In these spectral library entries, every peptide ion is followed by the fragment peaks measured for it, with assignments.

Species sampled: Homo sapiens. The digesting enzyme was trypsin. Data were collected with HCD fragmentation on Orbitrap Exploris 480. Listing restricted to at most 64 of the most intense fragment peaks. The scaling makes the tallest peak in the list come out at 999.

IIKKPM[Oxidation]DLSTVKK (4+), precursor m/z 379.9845
155.12 92
159.08 241
165.00 125
173.13 62
175.12 189
183.01 32
187.07 116
199.18 256 a2
201.12 62
227.10 31
227.18 46 b2
232.14 91
237.12 94
240.10 35
240.13 30
254.19 602
255.04 31
257.20 39 y2-H2O
275.21 56 y2
279.17 37
282.18 190
284.16 66
288.20 72
315.18 72
319.18 58
331.21 102
347.20 39
348.19 74
363.98 52 precursor-CH4SO^4
364.24 45 precursor-CH4SO^4 13C
370.98 44
371.23 45
374.28 36 y3
375.19 35
375.48 37 precursor-H2O^4
386.20 38
416.71 31
421.72 68
425.21 32
425.24 140
425.71 106
429.25 64
430.92 266 y11^3
431.57 182
440.91 30
447.28 33
463.92 324
468.61 268 y12^3
468.95 315 y12^3 13C
469.93 51
475.24 63
475.26 132
475.32 44 y4
478.28 999
501.30 67
517.78 91 y9^2
562.36 91 y5
577.35 205
581.83 102 y10^2
585.30 91
645.88 121 y11^2
656.34 346
749.37 82
850.41 55
Conf.: 99%